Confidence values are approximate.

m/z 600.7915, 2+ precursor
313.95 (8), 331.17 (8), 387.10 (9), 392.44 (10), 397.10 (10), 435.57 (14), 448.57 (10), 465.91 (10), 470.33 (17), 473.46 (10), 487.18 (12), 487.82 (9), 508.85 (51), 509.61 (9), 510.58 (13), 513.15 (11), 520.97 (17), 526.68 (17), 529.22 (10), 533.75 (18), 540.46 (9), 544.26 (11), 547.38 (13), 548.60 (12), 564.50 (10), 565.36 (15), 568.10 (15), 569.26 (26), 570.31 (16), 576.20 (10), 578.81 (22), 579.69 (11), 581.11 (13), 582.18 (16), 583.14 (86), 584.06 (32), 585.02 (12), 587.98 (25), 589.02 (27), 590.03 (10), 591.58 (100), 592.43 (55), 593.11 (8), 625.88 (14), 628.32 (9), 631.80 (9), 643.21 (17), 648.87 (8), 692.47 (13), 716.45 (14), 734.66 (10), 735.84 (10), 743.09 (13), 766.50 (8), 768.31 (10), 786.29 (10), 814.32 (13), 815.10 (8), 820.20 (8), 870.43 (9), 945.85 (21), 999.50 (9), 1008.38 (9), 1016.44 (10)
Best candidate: ALAMM(+15.99)TEVYR [good, 95%]
Chemical formula: C51H85N13O16S2 | Monoisotopic mass: 1199.5679 Da | Error: +0.5 ppm | Organism: Ceratopteris richardii | Observed mass: 1199.568 Da | Order taken from the database: A3-M4, M5-R10
What each peak is:
387.10	b(4)+
508.85	y(8)++
565.36	y(9)++
591.58	parent-H2O++
814.32	y(6)+
1008.38	b(9)-H2O+
1016.44	y(8)+

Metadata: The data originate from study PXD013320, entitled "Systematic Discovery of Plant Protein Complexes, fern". The specimen is from Ceratopteris richardii. Recorded for this sample: run type: fraction series; material: frond extract; extract: native extract, size exclusion chromatography. For digestion, trypsin was used. Acquisition was done on Orbitrap Fusion. Low-resolution MS/MS; allow 0.5 m/z on fragment masses.